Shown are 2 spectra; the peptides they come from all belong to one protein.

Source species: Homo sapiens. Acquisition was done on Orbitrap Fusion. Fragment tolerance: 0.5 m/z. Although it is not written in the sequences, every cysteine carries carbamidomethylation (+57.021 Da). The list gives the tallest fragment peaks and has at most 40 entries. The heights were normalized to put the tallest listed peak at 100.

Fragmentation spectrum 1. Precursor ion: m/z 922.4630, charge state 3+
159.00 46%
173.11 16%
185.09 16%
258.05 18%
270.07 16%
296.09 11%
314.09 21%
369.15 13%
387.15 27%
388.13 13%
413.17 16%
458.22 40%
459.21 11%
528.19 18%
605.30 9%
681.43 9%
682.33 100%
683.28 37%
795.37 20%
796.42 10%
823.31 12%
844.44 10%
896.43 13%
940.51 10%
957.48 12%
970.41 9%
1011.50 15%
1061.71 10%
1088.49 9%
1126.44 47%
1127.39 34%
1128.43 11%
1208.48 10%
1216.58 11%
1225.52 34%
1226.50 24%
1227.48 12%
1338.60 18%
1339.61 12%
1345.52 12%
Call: SIWAFGPDATGPNILVDDTLPSEVDK[Label:13C(6)15N(2)] [very high]
Peak identities:
- imm(W), 159.00
- a2, 173.11
- y3++, 185.09
- y2, 270.07
- y3, 369.15
- b3, 387.15
- b4, 458.22
- b4 iso1, 459.21
- b5, 605.30
- y6, 682.33
- y6 iso1, 683.28
- y7, 795.37
- y7 iso1, 796.42
- y8, 896.43
- y9, 1011.50
- y10, 1126.44
- y10 iso1, 1127.39
- y11-NH3, 1208.48
- y11, 1225.52
- y11 iso1, 1226.50
- y12, 1338.60

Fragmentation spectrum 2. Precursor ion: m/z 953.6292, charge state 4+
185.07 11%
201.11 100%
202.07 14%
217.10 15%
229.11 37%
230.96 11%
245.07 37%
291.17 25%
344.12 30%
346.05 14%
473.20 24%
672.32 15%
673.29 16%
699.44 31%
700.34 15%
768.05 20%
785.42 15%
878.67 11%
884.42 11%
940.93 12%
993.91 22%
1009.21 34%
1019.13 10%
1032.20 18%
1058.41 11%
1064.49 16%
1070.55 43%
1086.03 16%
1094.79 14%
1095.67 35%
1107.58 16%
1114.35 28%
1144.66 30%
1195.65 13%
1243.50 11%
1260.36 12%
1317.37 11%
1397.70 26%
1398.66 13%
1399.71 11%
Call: DLDEMDDDDDDDDVGDHDDDHPGMEVVLHEDK[Label:13C(6)15N(2)]K[Label:13C(6)15N(2)] [very high]
Peak identities:
- a2, 201.11
- b2, 229.11
- y2, 291.17
- b3, 344.12
- b4, 473.20
- y5, 672.32
- y17+++, 673.29
- y12++, 699.44
- y13++, 768.05
- y6, 785.42
- y23+++, 878.67
- y7, 884.42
- y16++, 940.93
- y17++, 1009.21
- y28+++, 1070.55
- y19-H2O++, 1086.03
- y20++, 1144.66
- y10, 1243.50
- y23++, 1317.37
- y12, 1397.70
- y12 iso1, 1398.66

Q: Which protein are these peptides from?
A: 116 kDa U5 small nuclear ribonucleoprotein component (EFTUD2, Q15029).

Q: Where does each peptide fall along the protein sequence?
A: DLDEMDDDDDDDDVGDHDDDHPGMEVVLHEDKK (32-64), SIWAFGPDATGPNILVDDTLPSEVDK (731-756).

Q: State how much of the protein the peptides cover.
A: That is 59 of 972 residues, so 6%.